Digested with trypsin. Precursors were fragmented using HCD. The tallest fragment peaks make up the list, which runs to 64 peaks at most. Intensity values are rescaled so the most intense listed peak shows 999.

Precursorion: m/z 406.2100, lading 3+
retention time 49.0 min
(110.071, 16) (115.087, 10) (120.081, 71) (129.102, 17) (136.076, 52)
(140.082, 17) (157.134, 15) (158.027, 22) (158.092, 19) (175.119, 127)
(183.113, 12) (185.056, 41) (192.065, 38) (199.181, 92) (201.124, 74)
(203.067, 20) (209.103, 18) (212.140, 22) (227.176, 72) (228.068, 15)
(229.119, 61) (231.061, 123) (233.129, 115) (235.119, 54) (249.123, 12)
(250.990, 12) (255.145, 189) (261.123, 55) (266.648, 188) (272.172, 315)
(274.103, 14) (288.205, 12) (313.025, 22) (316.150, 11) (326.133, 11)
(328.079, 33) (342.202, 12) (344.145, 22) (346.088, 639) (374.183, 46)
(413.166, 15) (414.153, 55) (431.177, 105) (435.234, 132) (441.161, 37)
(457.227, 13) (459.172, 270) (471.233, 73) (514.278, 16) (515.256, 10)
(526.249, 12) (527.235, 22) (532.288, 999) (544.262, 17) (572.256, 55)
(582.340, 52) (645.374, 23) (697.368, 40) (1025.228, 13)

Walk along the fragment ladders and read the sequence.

The precursor m/z of 406.2100 at charge 3+ translates to a neutral mass of 1215.608 Da.

Here is the y series, read from the C-terminus and starting from water plus a proton (19.018):
y1 175.119: +156.101 = R
y2 272.172: +97.053 = P
y3 435.234: +163.062 = Y
y4 532.288: +97.054 = P
y5 645.374: +113.086 = L/I
What remains between the final y ion and the whole peptide (MH+)? 571.24 = a gap, left open

For the b series, read from the N-terminus and start from a proton (1.007):
b2 231.061: +230.054 = a gap consistent with D + D
b3 346.088: +115.027 = D
b4 459.172: +113.084 = L/I
b5 572.256: +113.084 = L/I

So far the sequence reads {230.054}DLLLPYPR, with masses in place of the unread parts. L stands for leucine or isoleucine, which have the same mass.

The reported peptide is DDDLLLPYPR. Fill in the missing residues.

DD weighs 230.054, for the gap of 230.054.
Whole peptide: calculated 1215.614 Da, measured 1215.608.

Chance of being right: 0.90
Annotated peaks:
136.076	immonium Y
158.092	y1-NH3
175.119	y1
199.181	int LL-CO
201.124	int DL-CO
203.067	a2
227.176	int LL
229.119	int DL
231.061	b2
233.129	int PY-CO
255.145	y2-NH3
261.123	int PY
266.648	y4^2
272.172	y2
328.079	b3-H2O
342.202	int DLL
344.145	int DDL
346.088	b3
431.177	a4
435.234	y3
441.161	b4-H2O
457.227	int DDLL
459.172	b4
514.278	y4-H2O
515.256	y4-NH3
532.288	y4
544.262	a5
572.256	b5
645.374	y5